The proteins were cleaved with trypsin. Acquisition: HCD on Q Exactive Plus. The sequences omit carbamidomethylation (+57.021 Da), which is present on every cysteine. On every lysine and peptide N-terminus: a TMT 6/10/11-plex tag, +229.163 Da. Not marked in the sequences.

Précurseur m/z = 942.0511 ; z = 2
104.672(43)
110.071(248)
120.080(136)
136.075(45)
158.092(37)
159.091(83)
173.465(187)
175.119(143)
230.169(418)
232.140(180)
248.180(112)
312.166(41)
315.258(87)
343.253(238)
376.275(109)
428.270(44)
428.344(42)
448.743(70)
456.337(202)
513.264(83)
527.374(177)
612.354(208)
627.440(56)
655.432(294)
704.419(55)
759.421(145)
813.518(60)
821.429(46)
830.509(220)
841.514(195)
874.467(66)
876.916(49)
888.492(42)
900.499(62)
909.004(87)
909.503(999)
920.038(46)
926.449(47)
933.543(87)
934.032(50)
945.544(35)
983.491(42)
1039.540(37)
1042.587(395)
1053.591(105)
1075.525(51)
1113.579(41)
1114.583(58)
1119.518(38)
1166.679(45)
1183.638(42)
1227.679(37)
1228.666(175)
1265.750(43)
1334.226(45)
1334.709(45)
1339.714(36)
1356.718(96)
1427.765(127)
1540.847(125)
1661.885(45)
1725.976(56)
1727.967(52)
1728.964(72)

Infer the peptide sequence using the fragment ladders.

The 2+ precursor ion, m/z 942.0511, has neutral mass 1882.088 Da.

With water plus a proton (19.018) as the starting point, the y ladder from the C-terminus reads:
y1 175.119: +156.101 = R
y ion 830.509: +655.390 = a gap of unknown composition
y ion 945.544: +115.035 = D
y ion 1042.587: +97.043 = P
y ion 1228.666: +186.079 = W
y ion 1356.718: +128.052 = Q
y ion 1427.765: +71.047 = A
y ion 1540.847: +113.082 = L/I
Last y ion to MH+: 342.25 = L/I with the terminal +229.16

Starting from a proton (1.007), the b series reads from the N-terminus:
b1 343.253: +342.246 = L/I with the terminal +229.16
b2 456.337: +113.084 = L/I
b3 527.374: +71.037 = A
b4 655.432: +128.058 = Q
b5 841.514: +186.082 = W
b7 1053.591: +212.077 = possibly D + P (order not shown)
b8 1166.679: +113.088 = L/I
b9 1265.750: +99.071 = V

Joining the ladders at b 1265.750 and y 175.119: 443.23 = a gap of unknown composition

So far the sequence reads LLAQWPDLV<443.23>R, with masses in place of the unread parts. Each L may be isoleucine.

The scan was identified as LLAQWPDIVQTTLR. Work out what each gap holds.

- QTTL: calculated 443.238, observed 443.23
Total: 1882.088 Da calculated, 1882.088 Da from the precursor.

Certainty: 99%
Fragment ions: {"158.092": "y1-17", "159.091": "imm(W)", "175.119": "y1", "230.169": "whole tag", "315.258": "a1", "343.253": "b1", "428.344": "a2", "456.337": "b2", "527.374": "b3", "627.440": "a4", "655.432": "b4", "813.518": "a5", "830.509": "y7", "841.514": "b5", "933.543": "p-17^2+", "945.544": "y8", "1042.587": "y9", "1053.591": "b7", "1166.679": "b8", "1228.666": "y10", "1265.750": "b9", "1356.718": "y11", "1427.765": "y12", "1540.847": "y13"}